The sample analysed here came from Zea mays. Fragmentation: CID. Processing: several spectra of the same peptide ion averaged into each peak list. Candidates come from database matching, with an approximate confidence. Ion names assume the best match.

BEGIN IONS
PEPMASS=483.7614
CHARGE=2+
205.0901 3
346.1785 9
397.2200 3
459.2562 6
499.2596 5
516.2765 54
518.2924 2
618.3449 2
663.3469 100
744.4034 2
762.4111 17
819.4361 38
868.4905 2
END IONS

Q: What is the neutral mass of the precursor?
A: Neutral mass: 965.508 Da; formula: (m/z − 1.00728) × 2.

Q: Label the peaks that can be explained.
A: y3 +GNR = 346.1785, y4 +L = 459.2562, y5 +G = 516.2765, y6 +F = 663.3469, y7 +V = 762.4111, y8 +G = 819.4361, b2 +FG = 205.0901, y5-NH3 = 499.2596

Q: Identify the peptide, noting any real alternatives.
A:
1. FGVFGLGNR 99%

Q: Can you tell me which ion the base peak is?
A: mz=663.3469; ion=y6; description=the last 6 residues (FGLGNR), charge 1+